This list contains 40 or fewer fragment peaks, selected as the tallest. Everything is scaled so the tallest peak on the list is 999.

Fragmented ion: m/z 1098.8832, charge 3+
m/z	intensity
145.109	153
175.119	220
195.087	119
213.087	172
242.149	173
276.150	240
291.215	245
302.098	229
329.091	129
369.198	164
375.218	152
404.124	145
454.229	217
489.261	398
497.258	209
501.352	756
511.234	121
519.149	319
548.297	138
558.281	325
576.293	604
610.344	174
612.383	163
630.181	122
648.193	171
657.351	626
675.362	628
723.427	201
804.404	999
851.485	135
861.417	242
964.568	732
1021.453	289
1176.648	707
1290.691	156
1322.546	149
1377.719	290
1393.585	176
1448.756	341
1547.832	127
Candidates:
1. [+144.1021]-MVNSVEGC[+57.0215]ADDALAGLVASNPDLQLLQGHR | firm
Modifications: an iTRAQ 4-plex tag on the N-terminus and carbamidomethylation on C8
Elemental formula: C135[13C]3H228N41[15N]O47S2
Protein match: Triokinase/FMN cyclase (Tkfc, Q8VC30)
Protein positions: 6-35
Stretches of unproven order: G7-C8, A9-D11, L13-L16, P21-D22, G28-H29
What each peak is:
145.109	153	intact tag
175.119	220	y1
195.087	119	internal GH
213.087	172	internal PD
242.149	173	internal LQ
276.150	240	b1
291.215	245	?
302.098	229	internal ADD
329.091	129	?
369.198	164	y3
375.218	152	b2
404.124	145	internal GC[+57.0215]AD
454.229	217	internal PDLQ
489.261	398	b3
497.258	209	y4
501.352	756	?
511.234	121	?
519.149	319	?
548.297	138	a4
558.281	325	b4-H2O
576.293	604	b4
610.344	174	y5
612.383	163	?
630.181	122	?
648.193	171	?
657.351	626	b5-H2O
675.362	628	b5
723.427	201	y6
804.404	999	b6
851.485	135	y7
861.417	242	?
964.568	732	y8
1021.453	289	b8
1176.648	707	y10
1290.691	156	y11
1322.546	149	b11
1377.719	290	y12
1393.585	176	b12
1448.756	341	y13
1547.832	127	y14

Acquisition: The material is from Mus musculus. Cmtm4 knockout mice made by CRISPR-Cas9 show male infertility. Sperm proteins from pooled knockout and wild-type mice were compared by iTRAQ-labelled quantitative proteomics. The sample: material: sperm; itraq mix: Cmtm4 knockout and wild type. The digestion used trypsin. Measured on Q Exactive.